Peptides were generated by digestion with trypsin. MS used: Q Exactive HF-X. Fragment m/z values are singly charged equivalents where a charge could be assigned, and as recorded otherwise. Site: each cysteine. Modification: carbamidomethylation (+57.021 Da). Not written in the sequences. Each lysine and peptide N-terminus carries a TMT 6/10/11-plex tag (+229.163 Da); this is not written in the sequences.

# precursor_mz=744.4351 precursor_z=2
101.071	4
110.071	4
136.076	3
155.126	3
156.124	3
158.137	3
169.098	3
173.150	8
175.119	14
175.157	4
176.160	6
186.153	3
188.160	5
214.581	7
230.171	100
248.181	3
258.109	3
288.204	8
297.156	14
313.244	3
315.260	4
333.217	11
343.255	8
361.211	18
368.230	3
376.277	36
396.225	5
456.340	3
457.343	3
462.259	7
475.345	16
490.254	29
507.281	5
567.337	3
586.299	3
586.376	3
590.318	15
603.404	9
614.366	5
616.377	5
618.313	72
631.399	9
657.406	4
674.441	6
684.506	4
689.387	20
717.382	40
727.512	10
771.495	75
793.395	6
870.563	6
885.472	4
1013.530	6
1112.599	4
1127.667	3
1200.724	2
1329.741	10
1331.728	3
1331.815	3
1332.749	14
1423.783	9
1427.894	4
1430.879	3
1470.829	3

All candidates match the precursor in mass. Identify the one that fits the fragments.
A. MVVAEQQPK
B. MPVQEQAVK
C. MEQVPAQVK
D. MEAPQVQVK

Answer: C, MEQVPAQVK. Matched b and y ion counts: 4 for A, 7 for B, 14 for C and 9 for D.

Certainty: secure, 99%
Peaks accounted for: 376.277 y1, 475.345 y2, 603.404 y3, 674.441 y4, 771.495 y5, 870.563 y6, 1127.667 y8, 361.211 b1, 490.254 b2, 618.313 b3, 717.382 b4, 885.472 b6, 1013.530 b7, 1112.599 b8, 586.376 y3-NH3, 333.217 a1, 462.259 a2, 590.318 a3, 689.387 a4, 169.098 internal PA, 258.109 internal EQ, 297.156 internal PAQ, 396.225 internal QVPA, 101.071 imm(Q), 230.171 cleaved tag